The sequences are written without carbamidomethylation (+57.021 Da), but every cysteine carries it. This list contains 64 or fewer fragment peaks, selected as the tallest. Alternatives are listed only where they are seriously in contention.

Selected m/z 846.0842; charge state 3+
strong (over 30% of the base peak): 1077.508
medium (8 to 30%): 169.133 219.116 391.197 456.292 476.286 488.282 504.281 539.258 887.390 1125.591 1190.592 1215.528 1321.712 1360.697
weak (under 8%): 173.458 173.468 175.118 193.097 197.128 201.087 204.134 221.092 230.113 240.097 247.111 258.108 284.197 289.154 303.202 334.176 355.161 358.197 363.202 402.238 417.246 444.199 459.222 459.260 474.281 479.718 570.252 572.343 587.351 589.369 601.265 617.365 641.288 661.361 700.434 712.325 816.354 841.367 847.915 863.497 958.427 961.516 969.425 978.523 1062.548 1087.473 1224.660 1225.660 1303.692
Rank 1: MVPQESQSAEQPVFDYLVANVGK
ID confidence: confident, 99%
Mods: none | Molecular formula: C112H174N28O37S | Theoretical neutral mass: 2535.2315 Da | Share of listed intensity explained: 29% | Backbone bonds with an ion: 14 of 22 | Precursor neutral mass: 2535.231 Da | Stretches of unproven order: M1-S8, G22-K23
Annotated peaks: 204.134 = y2 | 303.202 = y3 | 417.246 = y4 | 488.282 = y5 | 587.351 = y6 | 700.434 = y7 | 863.497 = y8 | 978.523 = y9 | 1125.591 = y10 | 1224.660 = y11 | 1321.712 = y12 | 661.361 = y12(2+) | 887.390 = b8 | 958.427 = b9 | 1087.473 = b10 | 1215.528 = b11 | 1303.692 = y12-18 | 284.197 = int(LVA) | 355.161 = int(PQE) | 459.222 = int(PVFD) | 570.252 = int(PQESQ) | 1225.660 = y11 13C

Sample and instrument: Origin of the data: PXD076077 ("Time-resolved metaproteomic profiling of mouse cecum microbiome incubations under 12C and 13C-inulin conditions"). The digest was prepared with trypsin. Recorded with HCD fragmentation (instrument: Orbitrap Fusion).